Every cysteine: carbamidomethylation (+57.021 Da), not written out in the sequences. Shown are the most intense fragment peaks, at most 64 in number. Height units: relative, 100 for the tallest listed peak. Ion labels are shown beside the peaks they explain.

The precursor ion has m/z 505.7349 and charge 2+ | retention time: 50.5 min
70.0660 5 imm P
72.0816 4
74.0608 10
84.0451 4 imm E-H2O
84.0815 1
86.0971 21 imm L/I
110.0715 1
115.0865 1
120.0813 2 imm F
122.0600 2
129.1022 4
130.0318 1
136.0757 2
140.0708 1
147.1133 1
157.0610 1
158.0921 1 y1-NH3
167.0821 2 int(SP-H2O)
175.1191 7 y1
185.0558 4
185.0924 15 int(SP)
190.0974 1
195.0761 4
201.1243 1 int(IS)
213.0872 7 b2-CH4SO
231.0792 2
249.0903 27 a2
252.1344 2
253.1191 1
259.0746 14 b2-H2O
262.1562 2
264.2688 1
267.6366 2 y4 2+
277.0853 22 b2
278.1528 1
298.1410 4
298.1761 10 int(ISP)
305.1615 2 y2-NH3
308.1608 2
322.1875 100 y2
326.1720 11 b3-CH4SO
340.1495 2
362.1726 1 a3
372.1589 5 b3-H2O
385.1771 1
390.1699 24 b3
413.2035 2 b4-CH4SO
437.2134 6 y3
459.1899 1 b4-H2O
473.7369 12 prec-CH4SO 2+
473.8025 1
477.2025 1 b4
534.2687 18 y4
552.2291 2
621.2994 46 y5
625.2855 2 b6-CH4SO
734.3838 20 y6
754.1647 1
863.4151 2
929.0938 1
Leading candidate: M[Oxidation]EISPDFR
Probability: 0.99
Calculated mass: 1009.4539 Da | Error: +1.3 ppm | Matched intensity: 86% | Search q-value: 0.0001 | Protein match: Fumarate reductase flavoprotein subunit (frdA, O06913) | Location: 615-622 | Precursor neutral mass: 1009.455 Da

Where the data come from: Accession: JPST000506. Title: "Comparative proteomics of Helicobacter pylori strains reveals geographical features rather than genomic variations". The enzyme used for digestion was trypsin.